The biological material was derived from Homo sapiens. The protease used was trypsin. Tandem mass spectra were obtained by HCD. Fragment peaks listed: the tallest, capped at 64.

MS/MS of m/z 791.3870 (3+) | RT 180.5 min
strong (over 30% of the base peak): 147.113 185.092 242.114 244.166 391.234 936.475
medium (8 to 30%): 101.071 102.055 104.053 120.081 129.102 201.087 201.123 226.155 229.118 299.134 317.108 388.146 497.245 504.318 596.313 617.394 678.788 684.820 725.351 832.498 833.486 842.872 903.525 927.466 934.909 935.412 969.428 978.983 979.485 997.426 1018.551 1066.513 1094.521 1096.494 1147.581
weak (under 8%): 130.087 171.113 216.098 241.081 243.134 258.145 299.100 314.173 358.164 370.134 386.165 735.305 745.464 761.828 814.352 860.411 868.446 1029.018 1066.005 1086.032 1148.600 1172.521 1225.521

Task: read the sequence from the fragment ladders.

Precursor m/z 791.3870, charge 3+, neutral mass 2371.139 Da.

y ladder from the C-terminus, baseline water + proton = 19.018:
y1 147.113: +128.095 = K
y2 244.166: +97.053 = P
y3 391.234: +147.068 = F
y4 504.318: +113.084 = L/I
y5 617.394: +113.076 = L/I
y6 745.464: +128.070 = Q
y7 832.498: +87.034 = S
y8 903.525: +71.027 = A
y9 1018.551: +115.026 = D
y10 1147.581: +129.030 = E
Last y ion to MH+: 1224.57 = an unread stretch

b series, N-terminal residue first, counted from a proton (1.007):
b2 185.092: +184.085 = a gap that fits P + S (order open)
b3 242.114: +57.022 = G
b4 299.134: +57.020 = G
b5 386.165: +87.031 = S
b? 997.426: +611.261 = an unread stretch
b? 1096.494: +99.068 = V
b? 1225.521: +129.027 = E

Partial sequence: [gap 184.085]GGS[gap 611.261]VEEDASQLLFPK. Mass does not tell L from I, so L stands for either.

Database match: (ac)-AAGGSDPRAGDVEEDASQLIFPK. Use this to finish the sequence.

The gap of 184.085 is (ac)-AA, calculated 184.085.
The gap of 611.261 is DPRAGD, calculated 611.266.
Whole peptide: calculated 2371.129 Da, measured 2371.139.

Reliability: confident, 99%
Annotation:
147.113 → y1
244.166 → y2
391.234 → y3
504.318 → y4
617.394 → y5
745.464 → y6
832.498 → y7
903.525 → y8
1018.551 → y9
1147.581 → y10
936.475 → y17^2
1066.005 → y20^2
1094.521 → y21^2
185.092 → b2
242.114 → b3
299.134 → b4
386.165 → b5
997.426 → b11
1096.494 → b12
1225.521 → b13
735.305 → b15^2
814.352 → b17^2
934.909 → b19^2
129.102 → y1-H2O
130.087 → y1-NH3
226.155 → y2-H2O
927.466 → y17-H2O^2
1086.032 → y21-NH3^2
761.828 → b16-H2O^2
969.428 → a11
201.123 → internal VE-CO
216.098 → internal SQ
229.118 → internal VE
317.108 → internal GGSD
497.245 → internal PRAGD
596.313 → internal PRAGDV
101.071 → imm. Q
102.055 → imm. E
120.081 → imm. F
935.412 → b19^2 isotope
1066.513 → y20^2 isotope